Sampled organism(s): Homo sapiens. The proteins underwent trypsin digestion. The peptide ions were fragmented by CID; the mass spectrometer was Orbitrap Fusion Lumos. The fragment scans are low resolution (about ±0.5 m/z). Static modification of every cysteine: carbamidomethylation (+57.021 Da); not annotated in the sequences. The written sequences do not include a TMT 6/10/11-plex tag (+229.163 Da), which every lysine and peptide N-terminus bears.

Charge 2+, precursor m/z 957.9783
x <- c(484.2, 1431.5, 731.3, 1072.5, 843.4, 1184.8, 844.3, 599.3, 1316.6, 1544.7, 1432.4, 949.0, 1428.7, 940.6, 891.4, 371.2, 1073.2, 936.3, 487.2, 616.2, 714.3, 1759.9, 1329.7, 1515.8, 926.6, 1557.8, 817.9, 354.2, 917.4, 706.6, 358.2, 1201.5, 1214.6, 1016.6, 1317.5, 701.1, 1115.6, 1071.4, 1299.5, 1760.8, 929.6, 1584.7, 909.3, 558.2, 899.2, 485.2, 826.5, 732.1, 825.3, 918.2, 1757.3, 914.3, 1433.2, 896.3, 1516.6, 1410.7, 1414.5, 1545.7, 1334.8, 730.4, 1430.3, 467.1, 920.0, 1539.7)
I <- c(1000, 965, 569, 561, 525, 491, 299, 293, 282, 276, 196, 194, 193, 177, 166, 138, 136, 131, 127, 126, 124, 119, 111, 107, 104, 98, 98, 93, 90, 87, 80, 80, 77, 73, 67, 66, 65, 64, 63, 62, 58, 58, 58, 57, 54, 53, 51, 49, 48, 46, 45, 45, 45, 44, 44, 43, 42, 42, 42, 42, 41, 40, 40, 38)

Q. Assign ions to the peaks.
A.
- y3-NH3, 354.2
- b1, 358.2
- y3, 371.2
- y4-NH3, 467.1
- y4, 484.2
- y4 isotope, 485.2
- b2, 487.2
- y5, 599.3
- b3, 616.2
- b4-NH3 or y6, 714.3
- b4, 731.3
- b4 isotope, 732.1
- y7-H2O, 825.3
- y7, 843.4
- b5, 844.3
- p-H2O^2+, 949.0
- y9, 1071.4
- b7, 1072.5
- y10, 1184.8
- b8, 1201.5
- b9, 1316.6
- b9 isotope, 1317.5
- y12-H2O, 1410.7
- b10-NH3, 1414.5
- y12, 1428.7
- b10, 1431.5
- b10 isotope, 1432.4
- y13-H2O, 1539.7
- b11, 1544.7
- b11 isotope, 1545.7
- y13, 1557.8

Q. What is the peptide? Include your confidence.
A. QEEDLIDEDDIPVR
ID confidence: confident, 99%
Close rivals: n/a

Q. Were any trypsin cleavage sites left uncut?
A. The peptide contains none.

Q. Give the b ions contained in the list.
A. b1, b2, b3, b4, b5, b7, b8, b9, b10 and b11.